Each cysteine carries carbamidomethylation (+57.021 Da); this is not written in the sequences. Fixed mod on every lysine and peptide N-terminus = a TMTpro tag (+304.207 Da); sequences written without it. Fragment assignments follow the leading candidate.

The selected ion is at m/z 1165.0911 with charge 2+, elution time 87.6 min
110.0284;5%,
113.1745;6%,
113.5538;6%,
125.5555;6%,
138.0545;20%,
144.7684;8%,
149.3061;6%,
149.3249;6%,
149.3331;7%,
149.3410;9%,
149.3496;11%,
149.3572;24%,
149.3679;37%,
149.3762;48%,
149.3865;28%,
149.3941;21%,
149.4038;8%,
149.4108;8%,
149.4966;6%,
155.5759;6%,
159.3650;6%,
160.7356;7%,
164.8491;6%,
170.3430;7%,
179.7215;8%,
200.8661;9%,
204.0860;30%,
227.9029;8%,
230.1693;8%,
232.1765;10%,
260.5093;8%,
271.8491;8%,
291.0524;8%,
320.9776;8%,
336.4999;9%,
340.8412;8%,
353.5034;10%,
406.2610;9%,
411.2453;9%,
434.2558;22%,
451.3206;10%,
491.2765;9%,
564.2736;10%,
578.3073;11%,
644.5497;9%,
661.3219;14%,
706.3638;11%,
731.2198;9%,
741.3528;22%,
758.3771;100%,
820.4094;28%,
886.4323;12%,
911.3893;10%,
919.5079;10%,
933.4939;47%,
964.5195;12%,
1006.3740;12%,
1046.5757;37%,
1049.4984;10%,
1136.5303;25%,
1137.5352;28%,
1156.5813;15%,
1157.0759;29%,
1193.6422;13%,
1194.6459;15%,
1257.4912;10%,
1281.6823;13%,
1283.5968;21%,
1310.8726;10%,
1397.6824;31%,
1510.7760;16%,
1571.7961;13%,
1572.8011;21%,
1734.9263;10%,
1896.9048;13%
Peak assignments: 564.2736 = y5; 661.3219 = y6; 758.3771 = y7; 886.4323 = y8; 1049.4984 = y9; 1136.5303 = y10; 1283.5968 = y11; 434.2558 = b1; 491.2765 = b2; 578.3073 = b3; 706.3638 = b4; 820.4094 = b5; 933.4939 = b6; 1046.5757 = b7; 1193.6422 = b8; 1571.7961 = b11; 741.3528 = y7-NH3; 406.2610 = a1; 1156.5813 = parent-NH3(2+); 1137.5352 = y10 isotope; 1157.0759 = parent-NH3(2+) isotope; 1194.6459 = b8 isotope; 1572.8011 = b11 isotope
Potential peptides:
#1 EGSQNLLFSYQPPQSSSR, 99%
Modifications: only the fixed ones; Chemical formula: C95[13C]7H158N26[15N]2O34; Calculated monoisotopic mass: 2328.1671 Da; Intensity explained: 46%; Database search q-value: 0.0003; Measured neutral mass: 2328.168 Da

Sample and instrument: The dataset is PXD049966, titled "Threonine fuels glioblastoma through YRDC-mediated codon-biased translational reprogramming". Derived from Homo sapiens. Sample conditions: strain: GSC456; material: glioblastoma stem cells; health: glioblastoma; fraction: 04. Digestion was done with trypsin. Mass spectrometer Orbitrap Fusion Lumos, fragmentation HCD.